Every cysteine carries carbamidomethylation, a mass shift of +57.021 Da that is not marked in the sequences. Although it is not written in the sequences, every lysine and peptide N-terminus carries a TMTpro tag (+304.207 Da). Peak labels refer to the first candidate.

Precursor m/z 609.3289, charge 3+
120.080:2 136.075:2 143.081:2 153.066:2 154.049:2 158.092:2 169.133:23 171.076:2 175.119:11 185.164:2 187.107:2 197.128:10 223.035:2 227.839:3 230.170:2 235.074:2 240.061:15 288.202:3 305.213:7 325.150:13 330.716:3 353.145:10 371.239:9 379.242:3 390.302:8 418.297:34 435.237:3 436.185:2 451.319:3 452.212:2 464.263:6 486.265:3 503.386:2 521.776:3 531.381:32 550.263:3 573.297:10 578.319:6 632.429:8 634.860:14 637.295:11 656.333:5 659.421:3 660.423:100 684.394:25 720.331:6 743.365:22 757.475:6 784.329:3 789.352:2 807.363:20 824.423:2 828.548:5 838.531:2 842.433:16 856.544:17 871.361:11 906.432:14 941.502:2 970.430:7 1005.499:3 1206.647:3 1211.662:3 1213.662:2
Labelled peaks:
158.092 → y1-NH3
169.133 → PV-CO internal
175.119 → y1
187.107 → VS internal
197.128 → PV internal
235.074 → SM[Oxidation] internal
288.202 → y2
305.213 → tag ion
371.239 → y3-CH4SO
390.302 → a1
418.297 → b1
435.237 → y3
436.185 → y7^2
486.265 → y4-CH4SO
503.386 → a2
531.381 → b2
550.263 → y4
573.297 → y5-CH4SO
632.429 → a3
637.295 → y5
660.423 → b3
720.331 → y6-CH4SO
757.475 → b4
784.329 → y6
807.363 → y7-CH4SO
828.548 → a5
838.531 → b5-H2O
856.544 → b5
871.361 → y7
906.432 → y8-CH4SO
970.430 → y8
1005.499 → y9-CH4SO
Candidate peptides: {"LLEPVVSM[Oxidation]SDM[Oxidation]LR": "secure, 99%"}
Elemental formula: C72[13C]7H137N17[15N]2O25S2; Source protein: Vacuolar protein sorting-associated protein 4B (VPS4B, O75351); Position in protein: 404-416; Protein's organism: Homo sapiens; Measured neutral mass: 1824.965 Da; Stretches of unproven order: none

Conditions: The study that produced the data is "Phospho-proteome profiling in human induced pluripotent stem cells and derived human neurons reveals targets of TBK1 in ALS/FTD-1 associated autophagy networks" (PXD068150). Organism: Homo sapiens. Sample conditions: method: TMTpro 18-plex, Orbitrap HCD MS2. The proteins had been digested by trypsin. Fragmentation mode: HCD.